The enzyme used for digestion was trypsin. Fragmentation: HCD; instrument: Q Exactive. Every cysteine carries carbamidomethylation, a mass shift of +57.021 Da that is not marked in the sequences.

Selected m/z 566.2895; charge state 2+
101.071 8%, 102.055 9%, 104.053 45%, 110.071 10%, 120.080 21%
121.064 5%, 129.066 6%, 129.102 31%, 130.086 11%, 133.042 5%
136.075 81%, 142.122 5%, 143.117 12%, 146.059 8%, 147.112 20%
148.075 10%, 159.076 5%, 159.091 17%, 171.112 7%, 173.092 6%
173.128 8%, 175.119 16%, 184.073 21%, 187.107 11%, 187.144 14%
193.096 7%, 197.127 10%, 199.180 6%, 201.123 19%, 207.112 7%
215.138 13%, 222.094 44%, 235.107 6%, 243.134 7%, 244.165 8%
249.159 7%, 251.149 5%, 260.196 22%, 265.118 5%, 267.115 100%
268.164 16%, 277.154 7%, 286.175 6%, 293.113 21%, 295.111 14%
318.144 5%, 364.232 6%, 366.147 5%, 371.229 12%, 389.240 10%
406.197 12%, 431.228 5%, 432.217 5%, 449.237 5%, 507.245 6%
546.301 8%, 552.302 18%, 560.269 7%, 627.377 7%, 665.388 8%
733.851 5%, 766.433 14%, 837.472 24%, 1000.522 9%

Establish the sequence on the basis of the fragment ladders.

Precursor record: m/z 566.2895 | charge 2+ | neutral mass 1130.564 Da.

y series (read from the C-terminus; start 19.018, water plus a proton):
y1 147.112: +128.094 = K
y2 260.196: +113.084 = L/I
y3 389.240: +129.044 = E
y4 552.302: +163.062 = Y
y5 665.388: +113.086 = L/I
y6 766.433: +101.045 = T
y7 837.472: +71.039 = A
Spacing between the final y ion and MH+: 294.10 = tentatively F + M(+15.99), or M + Y, order unknown

b series, N-terminal residue first, counted from a proton (1.007):
b2 295.111: +294.104 = tentatively F + M(+15.99), or M + Y, order unknown
b3 366.147: +71.036 = A

Partial sequence: [294.104]ATLYELK. L = Leu or Ile.

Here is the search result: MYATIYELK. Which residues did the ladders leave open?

MY accounts for the 294.104 gap (calc. 294.104).
The peptide's calculated mass is 1130.568 Da.

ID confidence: 99%
Peak labels: [(267.115, "a2"), (136.075, "imm. Y"), (104.053, "imm. M"), (129.102, "y1-H2O"), (837.472, "y7"), (260.196, "y2"), (293.113, "int. YE"), (147.112, "y1"), (552.302, "y4"), (268.164, "int. ATI-H2O"), (187.144, "int. TI-CO"), (295.111, "b2"), (766.433, "y6"), (215.138, "int. TI"), (406.197, "int. IYE"), (371.229, "y3-H2O"), (130.086, "y1-NH3"), (389.240, "y3"), (197.127, "int. TI-H2O"), (102.055, "imm. E"), (665.388, "y5"), (207.112, "int. YA-CO"), (249.159, "int. IY-CO"), (243.134, "int. EL"), (277.154, "int. IY"), (507.245, "int. TIYE"), (286.175, "int. ATI"), (173.092, "int. AT"), (235.107, "int. YA"), (265.118, "int. YE-CO"), (449.237, "int. YATI"), (366.147, "b3")]